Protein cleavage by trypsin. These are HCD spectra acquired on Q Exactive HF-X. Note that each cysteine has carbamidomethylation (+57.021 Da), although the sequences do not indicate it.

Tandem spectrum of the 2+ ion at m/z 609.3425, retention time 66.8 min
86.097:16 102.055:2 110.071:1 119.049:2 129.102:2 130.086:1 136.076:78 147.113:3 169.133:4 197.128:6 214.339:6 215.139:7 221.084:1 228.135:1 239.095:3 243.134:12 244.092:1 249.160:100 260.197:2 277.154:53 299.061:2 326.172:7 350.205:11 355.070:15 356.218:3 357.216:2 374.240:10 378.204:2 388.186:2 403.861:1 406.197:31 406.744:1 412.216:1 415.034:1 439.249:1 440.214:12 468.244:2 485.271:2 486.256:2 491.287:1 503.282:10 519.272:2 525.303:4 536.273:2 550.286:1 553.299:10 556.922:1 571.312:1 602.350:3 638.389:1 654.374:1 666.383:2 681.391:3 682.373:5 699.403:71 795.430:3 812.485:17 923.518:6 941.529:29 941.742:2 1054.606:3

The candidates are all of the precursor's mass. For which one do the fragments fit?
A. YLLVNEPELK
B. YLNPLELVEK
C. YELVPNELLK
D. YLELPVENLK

D. Count of matched b and y ions: 5 for A, 4 for B, 7 for C and 13 for D.

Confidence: 0.99
Assignments:
y1	147.113
y2	260.197
y3	374.240
y4	503.282
y5	602.350
y6	699.403
y6 2+	350.205
y7	812.485
y7 2+	406.744
y8	941.529
y9	1054.606
b2	277.154
b3	406.197
y1-H2O	129.102
y1-NH3	130.086
y3-NH3	357.216
y4-H2O	485.271
y4-NH3	486.256
y6-H2O	681.391
y6-NH3	682.373
y8-H2O	923.518
b3-H2O	388.186
a2	249.160
a3	378.204
PV-CO internal	169.133
PV internal	197.128
LE-CO internal	215.139
NL internal	228.135
LE internal	243.134
EN internal	244.092
PVE internal	326.172
LEL internal	356.218
PVEN internal	440.214
PVENL internal	553.299
imm L/I	86.097
imm E	102.055
imm Y	136.076